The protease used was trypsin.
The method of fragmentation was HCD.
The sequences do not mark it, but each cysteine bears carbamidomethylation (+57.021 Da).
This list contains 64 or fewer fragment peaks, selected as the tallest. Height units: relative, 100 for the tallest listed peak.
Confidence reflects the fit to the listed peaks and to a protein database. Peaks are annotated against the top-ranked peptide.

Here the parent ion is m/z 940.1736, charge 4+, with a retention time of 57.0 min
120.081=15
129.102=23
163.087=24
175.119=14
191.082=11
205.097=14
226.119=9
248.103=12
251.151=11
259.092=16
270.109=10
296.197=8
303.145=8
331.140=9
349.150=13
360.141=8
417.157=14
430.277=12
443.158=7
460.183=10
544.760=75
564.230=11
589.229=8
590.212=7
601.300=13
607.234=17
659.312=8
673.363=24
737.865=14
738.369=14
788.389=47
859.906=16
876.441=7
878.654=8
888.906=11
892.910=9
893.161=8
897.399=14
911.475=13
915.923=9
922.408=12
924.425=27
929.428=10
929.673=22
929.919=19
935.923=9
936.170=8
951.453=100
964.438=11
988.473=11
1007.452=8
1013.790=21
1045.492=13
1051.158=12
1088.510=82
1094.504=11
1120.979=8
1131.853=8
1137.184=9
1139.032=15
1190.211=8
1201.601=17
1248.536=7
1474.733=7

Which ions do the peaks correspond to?
y1 +R 175.12; y4 +AIA 430.28; y6 +NE 673.36; y7 +D 788.39; y8 +Y 951.45; y9 +H 1088.51; y9^2 544.76; y10 +I 1201.60; y10^2 601.30; y13 +SSV 1474.73; y13^2 737.87; y15^2 +ED 859.91; y16^2 +E 924.43; y17^2 +K 988.47; y17^3 659.31; y18^2 +N 1045.49; y25^3 964.44; y27^3 +LF 1051.16; y29^3 +EE 1137.18; b1 +[Carbamyl]-F 191.08; b2 +G 248.10; b3 +T 349.15; b5 +EE 607.23; b3-18 331.14; b4-18 460.18; b5-18 589.23; a1 163.09; prec-17^4 935.92; int IH 251.15; int EE 259.09; int TEE 360.14; immonium F 120.08; y13^2 13C 738.37; prec-17^4 13C 936.17

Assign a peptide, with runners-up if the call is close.
1. [Carbamyl]-FGTEELFKDENEGENKEEDSSVIHYDNEAIAR (prob. 99%)

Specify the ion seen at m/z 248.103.
That peak, m/z 248.103, is b2: the first 2 residues (FG), charge 1+.

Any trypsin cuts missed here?
The sequence shows 2: after K8 and K16.